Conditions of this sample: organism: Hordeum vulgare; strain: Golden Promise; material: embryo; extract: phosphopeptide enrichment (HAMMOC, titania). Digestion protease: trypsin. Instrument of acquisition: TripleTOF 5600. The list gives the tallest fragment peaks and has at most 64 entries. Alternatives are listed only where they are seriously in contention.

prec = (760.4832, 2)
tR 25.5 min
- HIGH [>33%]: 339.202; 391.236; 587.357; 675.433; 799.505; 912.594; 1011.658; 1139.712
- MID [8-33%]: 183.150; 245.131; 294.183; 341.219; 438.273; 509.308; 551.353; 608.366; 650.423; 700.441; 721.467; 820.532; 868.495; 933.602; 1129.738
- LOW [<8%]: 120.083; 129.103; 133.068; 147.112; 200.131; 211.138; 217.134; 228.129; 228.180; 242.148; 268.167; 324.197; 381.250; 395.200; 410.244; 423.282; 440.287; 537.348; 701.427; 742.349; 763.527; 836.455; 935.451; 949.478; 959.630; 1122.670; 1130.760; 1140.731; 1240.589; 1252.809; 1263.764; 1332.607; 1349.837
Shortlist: {"VAPIQVIVIPVPFK": "99%"}
Mods: none; Elemental formula: C76H126N16O16; Theoretical neutral mass: 1518.9538 Da; Error: -1.3 ppm; Explained intensity: 87%; Bonds covered: 11 of 13; Order not fixed by the main ion series: V1-A2, P10-V11
What each peak is: imm. F at 120.083 | y1-H2O at 129.103 | y1 at 147.112 | internal PF-CO at 217.134 | internal IQ at 242.148 | internal PF at 245.131 | b3 at 268.167 | y2 at 294.183 | internal PIQ at 339.202 | internal IQV at 341.219 | b4 at 381.250 | y3 at 391.236 | internal PIQV at 438.273 | internal QVIV at 440.287 | b5 at 509.308 | internal PIQVI at 551.353 | y5 at 587.357 | b6 at 608.366 | internal PIQVIV at 650.423 | y12++ at 675.433 | y6 at 700.441 | b7 at 721.467 | y7 at 799.505 | b8 at 820.532 | y8 at 912.594 | b9 at 933.602 | y9 at 1011.658 | b11 at 1129.738 | y10 at 1139.712 | y11 at 1252.809 | y12 at 1349.837